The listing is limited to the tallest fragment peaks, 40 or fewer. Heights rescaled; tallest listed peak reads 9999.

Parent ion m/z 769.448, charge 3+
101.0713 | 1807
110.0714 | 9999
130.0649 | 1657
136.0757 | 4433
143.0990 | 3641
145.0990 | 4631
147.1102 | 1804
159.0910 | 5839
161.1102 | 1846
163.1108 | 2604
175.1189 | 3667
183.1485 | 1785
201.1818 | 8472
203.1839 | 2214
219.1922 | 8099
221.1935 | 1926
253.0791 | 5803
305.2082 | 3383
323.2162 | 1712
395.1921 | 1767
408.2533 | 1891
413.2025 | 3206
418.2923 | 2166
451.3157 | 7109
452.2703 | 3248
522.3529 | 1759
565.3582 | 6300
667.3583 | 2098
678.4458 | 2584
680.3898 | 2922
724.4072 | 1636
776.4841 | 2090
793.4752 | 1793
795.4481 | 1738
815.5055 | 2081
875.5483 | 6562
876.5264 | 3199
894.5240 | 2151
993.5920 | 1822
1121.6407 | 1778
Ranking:
  [+304.2054]-FLDLTVQQIEHLNK[+304.2054] | secure, 99%
Matched intensity: 34%; Cleavages seen: 9 of 13; Neutral mass: 2305.322 Da; Order not fixed by the main ion series: F1-L2, Q8-E10, L12-N13
Ion assignments: 101.0713 = immonium Q, 110.0714 = immonium H, 408.2533 = y4++, 451.3157 = y1, 565.3582 = b2, 678.4458 = y3, 680.3898 = b3, 793.4752 = b4, 815.5055 = y4, 876.5264 = b5-H2O, 894.5240 = b5, 993.5920 = b6, 1121.6407 = b7

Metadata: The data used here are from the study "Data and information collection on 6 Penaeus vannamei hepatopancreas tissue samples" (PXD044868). Sample origin: Penaeus vannamei. Experimental condition: material: hepatopancreas; treatment: white spot syndrome virus infection; time: 12 h post infection. Digestion: trypsin. The spectra were recorded on Q Exactive HF.